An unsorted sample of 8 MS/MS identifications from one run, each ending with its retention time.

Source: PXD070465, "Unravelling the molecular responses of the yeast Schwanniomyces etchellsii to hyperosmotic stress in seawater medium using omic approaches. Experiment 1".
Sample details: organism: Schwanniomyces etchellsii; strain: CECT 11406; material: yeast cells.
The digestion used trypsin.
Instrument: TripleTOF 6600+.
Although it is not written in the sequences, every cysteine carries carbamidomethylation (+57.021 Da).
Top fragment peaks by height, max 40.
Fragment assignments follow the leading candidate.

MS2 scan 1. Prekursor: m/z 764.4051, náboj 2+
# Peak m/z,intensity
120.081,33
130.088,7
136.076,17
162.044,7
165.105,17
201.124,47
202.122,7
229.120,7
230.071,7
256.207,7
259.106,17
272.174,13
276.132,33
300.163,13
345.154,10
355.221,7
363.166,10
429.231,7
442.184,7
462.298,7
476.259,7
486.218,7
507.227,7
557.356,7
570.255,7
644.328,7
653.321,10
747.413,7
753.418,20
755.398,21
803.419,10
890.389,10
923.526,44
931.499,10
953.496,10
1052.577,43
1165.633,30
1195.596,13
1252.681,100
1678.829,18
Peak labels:
462.298 → y4
753.418 → y6 +YQ
923.526 → y8 +GL
1052.577 → y9 +E
1165.633 → y10 +L
1252.681 → y11 +S
276.132 → b2 +FQ
363.166 → b3 +S
476.259 → b4 +L
130.088 → y1-NH3
259.106 → b2-NH3
345.154 → b3-H2O
755.398 → precursor-H2O++
201.124 → int SL
120.081 → imm. F
136.076 → imm. Y
Candidate: FQSLEGLYQTLTK (prob. 0.99)
Recorded at 33.0 min

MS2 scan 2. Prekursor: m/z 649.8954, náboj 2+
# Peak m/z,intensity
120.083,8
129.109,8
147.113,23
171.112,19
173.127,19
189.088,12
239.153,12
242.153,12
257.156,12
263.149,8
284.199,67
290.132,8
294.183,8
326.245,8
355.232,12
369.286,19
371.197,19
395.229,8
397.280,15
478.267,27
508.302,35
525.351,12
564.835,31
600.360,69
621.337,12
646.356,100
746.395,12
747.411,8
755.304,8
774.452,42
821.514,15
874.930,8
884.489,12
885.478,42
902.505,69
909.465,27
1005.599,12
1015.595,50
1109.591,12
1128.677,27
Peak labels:
147.113 → y1 +K
294.183 → y2 +F
478.267 → y4 +PS
646.356 → y6 +PA
774.452 → y7 +K
902.505 → y8 +Q
1015.595 → y9 +I
508.302 → y9++
1128.677 → y10 +L
564.835 → y10++
600.360 → y11++ +A
171.112 → b2 +VA
284.199 → b3 +L
397.280 → b4 +I
821.514 → b8
1005.599 → b10 +PS
884.489 → y8-H2O
885.478 → y8-NH3
369.286 → a4
355.232 → int LIQ
120.083 → imm. F
Candidate: VALIQKPAPSFK (prob. 0.99)
Recorded at 15.2 min

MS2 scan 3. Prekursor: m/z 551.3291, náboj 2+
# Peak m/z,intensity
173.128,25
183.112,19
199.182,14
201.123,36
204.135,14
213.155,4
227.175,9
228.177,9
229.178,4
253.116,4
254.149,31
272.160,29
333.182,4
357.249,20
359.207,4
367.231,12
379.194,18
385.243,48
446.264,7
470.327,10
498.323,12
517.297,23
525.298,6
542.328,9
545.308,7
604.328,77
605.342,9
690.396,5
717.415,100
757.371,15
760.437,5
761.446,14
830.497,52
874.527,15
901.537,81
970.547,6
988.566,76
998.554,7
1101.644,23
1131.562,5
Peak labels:
204.135 → y2 +GK
333.182 → y3 +E
446.264 → y4 +L
517.297 → y5 +A
604.328 → y6 +S
717.415 → y7 +L
359.207 → y7++
830.497 → y8 +L
901.537 → y9 +A
988.566 → y10 +S
201.123 → b2 +IS
272.160 → b3 +A
385.243 → b4 +L
498.323 → b5 +L
970.547 → y10-H2O
183.112 → b2-H2O
254.149 → b3-H2O
367.231 → b4-H2O
173.128 → a2
357.249 → a4
542.328 → precursor-H2O++
1101.644 → precursor
199.182 → int LL-CO
227.175 → int LL
Candidate: ISALLSALEGK (prob. 0.99)
Recorded at 28.3 min

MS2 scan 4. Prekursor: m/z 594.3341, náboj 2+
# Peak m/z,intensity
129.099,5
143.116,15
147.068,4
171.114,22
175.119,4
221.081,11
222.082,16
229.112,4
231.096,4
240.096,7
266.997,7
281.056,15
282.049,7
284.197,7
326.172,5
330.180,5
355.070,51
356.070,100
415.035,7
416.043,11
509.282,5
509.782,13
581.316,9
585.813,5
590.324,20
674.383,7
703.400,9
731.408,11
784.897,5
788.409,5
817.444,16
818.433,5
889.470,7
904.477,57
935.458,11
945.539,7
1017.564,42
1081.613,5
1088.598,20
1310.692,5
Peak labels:
590.324 → y5
703.400 → y6 +I
817.444 → y7 +N
904.477 → y8 +S
1017.564 → y9 +L
509.282 → y9++
1088.598 → y10 +A
171.114 → b2 +VA
284.197 → b3 +L
143.116 → a2
585.813 → precursor-NH3++
Candidate: VALSNINIESK (prob. 0.99)
Recorded at 17.6 min

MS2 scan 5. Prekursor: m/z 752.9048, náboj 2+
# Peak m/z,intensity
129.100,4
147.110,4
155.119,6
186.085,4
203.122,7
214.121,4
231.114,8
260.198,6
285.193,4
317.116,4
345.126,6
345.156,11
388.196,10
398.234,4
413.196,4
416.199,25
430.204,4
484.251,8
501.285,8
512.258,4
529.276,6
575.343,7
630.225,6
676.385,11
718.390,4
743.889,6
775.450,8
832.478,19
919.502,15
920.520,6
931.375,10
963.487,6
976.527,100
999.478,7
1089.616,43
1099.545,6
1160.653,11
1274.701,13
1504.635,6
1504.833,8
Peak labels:
147.110 → y1 +K
260.198 → y2 +I
575.343 → y5 +SDI
676.385 → y6 +T
775.450 → y7 +V
832.478 → y8 +G
919.502 → y9 +S
976.527 → y10 +G
1089.616 → y11 +L
1160.653 → y12 +A
1274.701 → y13 +N
231.114 → b2 +VM
345.156 → b3 +N
416.199 → b4 +A
529.276 → b5 +L
129.100 → y1-H2O
512.258 → b5-NH3
999.478 → b11-H2O
203.122 → a2
501.285 → a5
743.889 → precursor-H2O++
186.085 → int NA
Candidate: VMNALGSGVTSDIIK (prob. 0.99)
Recorded at 23.6 min

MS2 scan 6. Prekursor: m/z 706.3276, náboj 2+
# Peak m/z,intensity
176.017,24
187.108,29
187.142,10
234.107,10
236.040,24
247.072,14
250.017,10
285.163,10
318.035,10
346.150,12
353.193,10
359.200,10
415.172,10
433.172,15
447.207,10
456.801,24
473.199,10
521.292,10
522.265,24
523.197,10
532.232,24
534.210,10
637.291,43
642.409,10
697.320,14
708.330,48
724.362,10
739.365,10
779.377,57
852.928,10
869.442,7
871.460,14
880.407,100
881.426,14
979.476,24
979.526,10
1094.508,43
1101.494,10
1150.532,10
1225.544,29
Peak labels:
359.200 → y3 +PSR
522.265 → y4 +Y
637.291 → y5 +D
708.330 → y6 +A
779.377 → y7 +A
880.407 → y8 +T
979.476 → y9 +V
1094.508 → y10 +D
1225.544 → y11 +M
187.108 → b2 +SV
433.172 → b4 +MD
346.150 → y6-NH3++
415.172 → b4-H2O
697.320 → precursor-H2O++
247.072 → int MD
Candidate: SVMDVTAADYPSR (prob. 0.99)
Recorded at 17.4 min

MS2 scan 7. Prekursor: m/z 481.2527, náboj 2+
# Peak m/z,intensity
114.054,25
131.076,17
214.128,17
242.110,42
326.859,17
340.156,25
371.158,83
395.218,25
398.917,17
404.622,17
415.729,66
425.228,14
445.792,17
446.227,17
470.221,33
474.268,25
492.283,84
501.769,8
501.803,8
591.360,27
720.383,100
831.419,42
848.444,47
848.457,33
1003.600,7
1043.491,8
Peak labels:
492.283 → y4
591.360 → y5 +V
720.383 → y6 +E
848.457 → y7 +Q
114.054 → b1 +(ac)-A
242.110 → b2 +Q
371.158 → b3 +E
470.221 → b4 +V
474.268 → y4-H2O
831.419 → y7-NH3
415.729 → y7-H2O++
Candidate: (ac)-AQEVPTFK (prob. 0.99)
Recorded at 19.4 min

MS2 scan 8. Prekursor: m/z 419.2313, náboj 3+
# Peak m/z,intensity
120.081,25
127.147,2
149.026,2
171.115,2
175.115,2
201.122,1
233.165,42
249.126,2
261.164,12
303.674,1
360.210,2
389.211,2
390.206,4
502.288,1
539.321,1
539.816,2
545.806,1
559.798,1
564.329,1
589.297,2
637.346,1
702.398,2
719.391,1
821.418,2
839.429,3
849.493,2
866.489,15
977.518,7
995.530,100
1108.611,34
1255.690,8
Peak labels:
303.674 → y5++
360.210 → y6++ +I
866.489 → y7 +F
995.530 → y8 +E
1108.611 → y9 +L
261.164 → b2 +FL
390.206 → b3 +E
589.297 → y5-NH3
702.398 → y6-NH3
977.518 → y8-H2O
545.806 → y9-H2O++
719.391 → b6-H2O
233.165 → a2
1255.690 → precursor
120.081 → imm. F
Candidate: FLEFISSTRR (prob. 0.99)
Recorded at 20.8 min